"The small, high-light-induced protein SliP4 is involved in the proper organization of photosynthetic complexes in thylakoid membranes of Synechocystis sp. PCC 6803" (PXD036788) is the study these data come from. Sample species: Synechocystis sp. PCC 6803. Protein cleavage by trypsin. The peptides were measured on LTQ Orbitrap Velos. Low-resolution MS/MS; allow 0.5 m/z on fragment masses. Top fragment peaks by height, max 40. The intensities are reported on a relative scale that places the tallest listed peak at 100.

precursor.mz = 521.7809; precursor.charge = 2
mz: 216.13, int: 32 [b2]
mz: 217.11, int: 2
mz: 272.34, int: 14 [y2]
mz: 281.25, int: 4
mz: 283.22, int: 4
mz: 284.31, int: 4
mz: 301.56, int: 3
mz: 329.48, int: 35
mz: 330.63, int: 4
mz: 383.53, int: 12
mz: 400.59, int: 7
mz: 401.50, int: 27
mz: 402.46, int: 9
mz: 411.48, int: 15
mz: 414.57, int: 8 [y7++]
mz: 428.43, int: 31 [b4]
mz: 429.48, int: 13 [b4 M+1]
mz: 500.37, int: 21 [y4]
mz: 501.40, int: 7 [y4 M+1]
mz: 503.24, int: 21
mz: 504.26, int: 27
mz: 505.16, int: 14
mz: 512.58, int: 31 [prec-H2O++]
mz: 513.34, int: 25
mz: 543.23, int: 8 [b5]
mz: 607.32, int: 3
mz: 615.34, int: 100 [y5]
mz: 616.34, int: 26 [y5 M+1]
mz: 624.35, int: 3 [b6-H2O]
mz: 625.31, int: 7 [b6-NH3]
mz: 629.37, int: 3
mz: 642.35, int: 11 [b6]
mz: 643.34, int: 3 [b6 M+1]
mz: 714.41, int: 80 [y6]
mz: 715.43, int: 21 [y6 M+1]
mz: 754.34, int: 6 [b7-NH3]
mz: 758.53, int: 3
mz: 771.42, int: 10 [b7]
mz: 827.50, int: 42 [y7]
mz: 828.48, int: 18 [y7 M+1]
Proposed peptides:
  TNLVDVEPR - very high, 99%
Modifications: none; Precursor mass error: +1.7 ppm; Intensity explained: 69%; Cleavages seen: 6 of 8; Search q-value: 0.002; Species: Synechocystis sp.; Precursor neutral mass: 1041.547 Da; Peptide ends: one end was not made by the enzyme; Order not shown by the fragments: T1-N2, P8-R9